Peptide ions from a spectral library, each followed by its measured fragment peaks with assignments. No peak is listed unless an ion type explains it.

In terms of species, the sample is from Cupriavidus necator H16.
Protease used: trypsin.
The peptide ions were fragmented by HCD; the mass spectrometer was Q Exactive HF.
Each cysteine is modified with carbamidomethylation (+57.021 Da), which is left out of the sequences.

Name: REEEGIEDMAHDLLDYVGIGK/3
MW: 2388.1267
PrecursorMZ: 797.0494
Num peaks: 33
186.124 138 y2-H2O
204.135 765 y2
253.094 99 internal-HD
317.218 140 y3
374.240 440 y4
473.309 106 y5
479.708 96 b8++
544.238 89 b4
615.330 377 y11++
636.372 232 y6
649.277 165 b11++
706.791 867 b12++
714.341 157 b6
716.367 113 y13++
751.398 151 y7
763.333 501 b13++
791.046 126 p-H2O+++
791.379 209 p-NH3+++
819.875 181 b14++
843.385 162 b7
864.486 196 y8
868.380 136 b15-H2O++
877.388 999 b15++
958.411 666 b8
959.419 725 b8 13C
977.572 232 y9
1008.446 127 b17++
1036.965 465 b18++
1089.451 205 b9
1092.594 373 y10
1132.492 187 a10
1160.490 673 b10
1229.653 157 y11
Match probability: 99%

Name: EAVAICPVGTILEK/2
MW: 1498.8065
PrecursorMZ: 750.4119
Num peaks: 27
129.102 81 y1-H2O
133.043 87 imm C(cam)
171.113 90 internal-AV
173.092 109 a2
183.077 92 b2-H2O
201.087 576 b2
254.150 152 internal-PVG
274.122 75 internal-IC
282.145 364 b3-H2O
300.156 452 b3
343.198 61 a4
353.182 297 b4-H2O
357.159 60 internal-CPV
371.193 492 b4
389.239 87 y3
456.283 64 a5
484.276 79 b5
502.323 63 y4
508.776 167 y9++
581.366 59 internal-PVGTIL
660.393 242 y6
856.514 972 y8
998.534 61 y9-H2O
999.521 92 y9-NH3
1016.545 999 y9
1129.630 350 y10
1200.666 312 y11
Match probability: 99%

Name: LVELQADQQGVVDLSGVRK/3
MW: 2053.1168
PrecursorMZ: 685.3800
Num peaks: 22
147.113 176 y1
173.129 259 internal-LS-CO
185.165 999 a2
201.124 126 internal-LS
213.160 615 b2
242.150 145 internal-LQ
342.203 390 b3
546.337 204 y5
634.854 142 y12-NH3++
659.420 233 y6
700.879 206 y13++
736.397 434 y14++
774.448 356 y7
791.422 150 y15-H2O++
791.917 292 y15-NH3++
800.427 250 y15++
856.969 256 y16++
873.516 418 y8
912.983 142 y17-NH3++
921.490 409 y17++
1029.606 370 y10
1157.666 164 y11
Match probability: 99%

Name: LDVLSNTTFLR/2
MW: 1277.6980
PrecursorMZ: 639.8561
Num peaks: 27
120.081 93 imm F
175.119 139 y1
185.165 164 internal-VL-CO
187.108 42 internal-DV-CO
201.124 166 a2
213.160 86 internal-VL
215.103 57 internal-DV
229.118 488 b2
288.203 39 y2
300.192 85 a3
328.187 489 b3
413.276 37 a4
415.219 21 internal-DVLS
435.271 53 y3
441.271 23 b4
536.319 84 y4
637.367 113 y5
734.387 25 y6-NH3
751.410 226 y6
820.432 53 y7-H2O
821.417 94 y7-NH3
838.442 999 y7
933.516 35 y8-H2O
934.503 53 y8-NH3
951.526 522 y8
1050.596 146 y9
1165.622 87 y10
Match probability: 99%

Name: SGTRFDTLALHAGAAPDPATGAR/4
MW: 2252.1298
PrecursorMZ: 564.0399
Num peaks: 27
169.097 111 internal-AP
175.119 117 y1
185.092 71 internal-PD-CO
189.087 183 internal-DT-CO
213.087 451 internal-PD
217.082 264 internal-DT
277.656 281 y6-H2O++
286.661 747 y6++
303.178 216 y3
330.166 76 internal-DTL
404.225 840 y4
457.252 122 y5-H2O
475.263 481 y5
554.305 155 y6-H2O
572.315 884 y6
600.312 270 b11++
635.831 273 b12++
664.345 475 b13++
687.339 69 y7
699.860 863 b14++
735.379 999 b15++
841.418 892 b17++
878.436 61 b8
949.474 151 b9
1034.563 72 a10
1062.558 453 b10
1199.617 68 b11
Match probability: 99%